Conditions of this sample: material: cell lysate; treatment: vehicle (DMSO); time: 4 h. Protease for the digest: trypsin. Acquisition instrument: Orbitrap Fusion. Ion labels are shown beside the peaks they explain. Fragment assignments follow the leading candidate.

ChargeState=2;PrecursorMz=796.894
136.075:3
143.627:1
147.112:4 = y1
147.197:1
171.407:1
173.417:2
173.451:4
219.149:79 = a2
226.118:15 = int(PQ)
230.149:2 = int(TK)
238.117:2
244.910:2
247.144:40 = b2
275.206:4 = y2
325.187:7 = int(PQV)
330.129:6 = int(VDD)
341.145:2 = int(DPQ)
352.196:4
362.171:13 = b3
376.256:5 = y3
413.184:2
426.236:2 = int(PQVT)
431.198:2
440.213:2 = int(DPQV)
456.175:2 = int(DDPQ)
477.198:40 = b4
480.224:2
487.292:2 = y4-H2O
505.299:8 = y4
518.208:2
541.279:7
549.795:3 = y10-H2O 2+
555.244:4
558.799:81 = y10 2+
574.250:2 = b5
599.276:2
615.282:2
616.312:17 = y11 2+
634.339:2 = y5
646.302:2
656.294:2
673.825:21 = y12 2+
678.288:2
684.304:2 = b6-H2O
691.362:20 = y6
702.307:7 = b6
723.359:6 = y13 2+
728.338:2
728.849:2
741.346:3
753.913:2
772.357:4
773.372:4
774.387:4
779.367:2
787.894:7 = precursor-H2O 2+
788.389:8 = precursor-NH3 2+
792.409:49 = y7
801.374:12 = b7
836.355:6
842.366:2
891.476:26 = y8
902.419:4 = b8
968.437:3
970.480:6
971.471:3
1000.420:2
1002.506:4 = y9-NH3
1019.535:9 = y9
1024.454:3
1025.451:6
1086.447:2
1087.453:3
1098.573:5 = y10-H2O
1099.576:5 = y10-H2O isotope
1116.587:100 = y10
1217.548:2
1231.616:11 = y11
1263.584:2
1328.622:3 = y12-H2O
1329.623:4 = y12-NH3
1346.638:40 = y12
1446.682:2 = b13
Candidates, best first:
1. FVDDPQVTGEETKK	very strong
Chemical formula: C69H109N17O26
Calculated monoisotopic mass: 1591.7730 Da
Bonds covered: 13 of 13
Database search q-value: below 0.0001
Protein match: Phosphoglycerate kinase (pgk, C0CYP0)
Location: 92-105
Observed mass: 1591.773 Da